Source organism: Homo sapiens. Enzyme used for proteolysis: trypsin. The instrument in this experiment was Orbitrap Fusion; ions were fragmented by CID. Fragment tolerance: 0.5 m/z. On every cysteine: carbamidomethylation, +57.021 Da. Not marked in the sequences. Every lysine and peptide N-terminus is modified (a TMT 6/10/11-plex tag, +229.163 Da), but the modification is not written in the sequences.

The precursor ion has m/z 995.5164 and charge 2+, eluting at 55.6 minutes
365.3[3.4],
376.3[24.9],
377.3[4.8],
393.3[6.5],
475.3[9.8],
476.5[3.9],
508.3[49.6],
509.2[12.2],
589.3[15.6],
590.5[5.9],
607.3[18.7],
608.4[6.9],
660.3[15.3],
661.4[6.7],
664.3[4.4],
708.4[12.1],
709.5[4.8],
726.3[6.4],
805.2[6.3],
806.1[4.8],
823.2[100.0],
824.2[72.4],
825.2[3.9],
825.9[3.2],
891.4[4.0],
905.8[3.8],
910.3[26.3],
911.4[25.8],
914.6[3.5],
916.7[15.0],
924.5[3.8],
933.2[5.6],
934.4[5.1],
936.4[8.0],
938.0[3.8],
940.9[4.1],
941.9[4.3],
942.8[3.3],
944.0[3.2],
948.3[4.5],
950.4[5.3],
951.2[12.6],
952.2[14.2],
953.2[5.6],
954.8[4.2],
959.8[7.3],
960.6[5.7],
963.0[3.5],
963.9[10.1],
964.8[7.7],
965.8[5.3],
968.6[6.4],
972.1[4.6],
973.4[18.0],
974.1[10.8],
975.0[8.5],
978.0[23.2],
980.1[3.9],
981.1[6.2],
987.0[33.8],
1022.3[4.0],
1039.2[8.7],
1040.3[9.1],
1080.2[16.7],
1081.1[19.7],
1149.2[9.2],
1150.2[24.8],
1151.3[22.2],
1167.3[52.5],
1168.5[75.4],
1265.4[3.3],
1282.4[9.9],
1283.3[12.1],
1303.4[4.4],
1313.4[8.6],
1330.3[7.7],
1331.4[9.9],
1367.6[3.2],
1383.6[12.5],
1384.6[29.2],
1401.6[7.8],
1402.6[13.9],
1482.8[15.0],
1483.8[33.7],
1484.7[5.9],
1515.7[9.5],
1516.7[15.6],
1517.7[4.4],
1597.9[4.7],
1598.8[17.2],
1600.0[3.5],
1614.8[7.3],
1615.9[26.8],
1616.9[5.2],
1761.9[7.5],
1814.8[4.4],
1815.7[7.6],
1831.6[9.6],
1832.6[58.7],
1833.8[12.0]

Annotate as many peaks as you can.
mz,ion
365.3,a1
376.3,y1
377.3,y1 iso1
475.3,y2
476.5,y2 iso1
508.3,b2
509.2,b2 iso1
589.3,y3
590.5,y3 iso1
607.3,b3
608.4,b3 iso1
660.3,y4
661.4,y4 iso1
708.4,b4
709.5,b4 iso1
805.2,b5-H2O
823.2,b5 or y5
910.3,y6
933.2,b6-H2O
951.2,b6
1022.3,y7-NH3
1039.2,y7
1080.2,b7
1149.2,b8-H2O
1167.3,y8 or b8
1265.4,y9-NH3
1282.4,y9
1313.4,b9-NH3
1330.3,b9
1383.6,y10
1401.6,b10
1482.8,y11
1515.7,b11

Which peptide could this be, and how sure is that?
YDVTDQESYANVK [very high]